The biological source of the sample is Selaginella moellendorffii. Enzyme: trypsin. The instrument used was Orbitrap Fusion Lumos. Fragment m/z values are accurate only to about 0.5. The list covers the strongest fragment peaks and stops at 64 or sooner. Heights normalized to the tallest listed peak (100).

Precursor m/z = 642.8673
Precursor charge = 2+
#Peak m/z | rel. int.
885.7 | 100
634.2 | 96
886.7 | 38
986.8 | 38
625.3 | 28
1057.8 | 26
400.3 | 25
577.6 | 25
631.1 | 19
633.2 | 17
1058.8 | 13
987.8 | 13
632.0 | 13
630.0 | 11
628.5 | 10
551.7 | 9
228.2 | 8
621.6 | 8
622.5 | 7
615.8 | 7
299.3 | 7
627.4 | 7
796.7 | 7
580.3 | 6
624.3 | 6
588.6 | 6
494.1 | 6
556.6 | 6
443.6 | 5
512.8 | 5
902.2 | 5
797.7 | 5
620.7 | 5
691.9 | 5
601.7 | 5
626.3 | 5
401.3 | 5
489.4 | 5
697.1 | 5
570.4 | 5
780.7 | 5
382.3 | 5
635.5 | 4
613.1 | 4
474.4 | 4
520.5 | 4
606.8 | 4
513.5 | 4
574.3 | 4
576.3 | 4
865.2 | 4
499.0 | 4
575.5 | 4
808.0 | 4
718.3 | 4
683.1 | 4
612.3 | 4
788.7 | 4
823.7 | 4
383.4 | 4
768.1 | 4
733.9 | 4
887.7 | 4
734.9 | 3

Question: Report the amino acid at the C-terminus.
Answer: Arginine [R].

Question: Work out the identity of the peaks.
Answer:
489.4	y4
588.6	y5
788.7	y7
885.7	y8
986.8	y9
1057.8	y10
228.2	b2
299.3	b3
400.3	b4
796.7	b8
570.4	y5-H2O
382.3	b4-H2O
634.2	precursor-H2O 2+
401.3	b4 isotope
886.7	y8 isotope
987.8	y9 isotope
1058.8	y10 isotope

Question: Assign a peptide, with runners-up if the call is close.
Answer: NLATPSLVSNLR
ID confidence: confident, 99%
Other candidates: nothing close